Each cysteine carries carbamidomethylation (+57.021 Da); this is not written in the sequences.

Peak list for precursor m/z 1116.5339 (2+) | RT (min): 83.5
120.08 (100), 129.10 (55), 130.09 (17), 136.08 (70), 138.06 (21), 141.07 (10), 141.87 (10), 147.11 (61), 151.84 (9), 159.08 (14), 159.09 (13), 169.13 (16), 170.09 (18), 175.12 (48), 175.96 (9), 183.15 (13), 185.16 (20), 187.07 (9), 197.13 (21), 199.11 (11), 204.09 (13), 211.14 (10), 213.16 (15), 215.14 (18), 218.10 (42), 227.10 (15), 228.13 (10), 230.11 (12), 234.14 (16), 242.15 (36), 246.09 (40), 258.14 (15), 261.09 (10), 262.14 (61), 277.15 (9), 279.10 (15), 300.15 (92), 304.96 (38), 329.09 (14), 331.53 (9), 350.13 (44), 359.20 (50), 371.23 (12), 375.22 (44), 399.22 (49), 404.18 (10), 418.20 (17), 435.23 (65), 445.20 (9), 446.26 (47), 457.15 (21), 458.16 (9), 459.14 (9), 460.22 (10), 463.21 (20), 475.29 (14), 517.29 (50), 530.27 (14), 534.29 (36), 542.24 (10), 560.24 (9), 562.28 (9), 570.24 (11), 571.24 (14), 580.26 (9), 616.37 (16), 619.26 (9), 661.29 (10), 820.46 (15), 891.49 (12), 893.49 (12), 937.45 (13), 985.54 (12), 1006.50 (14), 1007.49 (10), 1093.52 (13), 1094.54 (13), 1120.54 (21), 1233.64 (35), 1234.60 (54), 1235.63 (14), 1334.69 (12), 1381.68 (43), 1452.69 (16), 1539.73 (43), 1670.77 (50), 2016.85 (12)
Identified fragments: y1 at 147.11 | y2 at 262.14 | y3 at 375.22 | y4 at 446.26 | y5 at 517.29 | y6 at 616.37 | y8 at 820.46 | y9 at 891.49 | y10 at 1006.50 | y11 at 1120.54 | y12 at 1234.60 | y13 at 1381.68 | y14 at 1452.69 | y15 at 1539.73 | y16 at 1670.77 | b2 at 279.10 | b3 at 350.13 | b4 at 463.21 | b5 at 562.28 | y1-H2O at 129.10 | y1-NH3 at 130.09 | b2-H2O at 261.09 | b4-H2O at 445.20 | a5 at 534.29 | int. SA at 159.08 | int. LV-CO at 185.16 | int. N(+0.98)A at 187.07 | int. LV at 213.16 | int. VAA at 242.15 | int. N(+0.98)AL at 300.15 | int. N(+0.98)ALV at 399.22 | imm(F) at 120.08 | imm(Y) at 136.08
Best candidate: YN(+0.98)ALVMSAFNNDAGFVAALDK
Certainty: 98%
Runners-up: none found
Molecular formula: C100H150N24O32S
Theoretical neutral mass: 2231.0569 Da
Mass error: -1.6 ppm
Share of listed intensity explained: 56%
Bond coverage: 18 of 20
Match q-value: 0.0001
From protein: Cullin-1 (Cul1, Q9WTX6)
Location: 377-397
Organism: Mus musculus
Neutral mass: 2231.053 Da
Residues whose order the peaks leave open: Y1-N2, G14-F15

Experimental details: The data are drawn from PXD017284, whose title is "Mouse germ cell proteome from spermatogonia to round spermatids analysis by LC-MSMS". The sample derives from Mus musculus. Experimental condition: material: male germ cells; fraction: fraction 3. The protease used was trypsin. Instrument and fragmentation method: Q Exactive HF, HCD.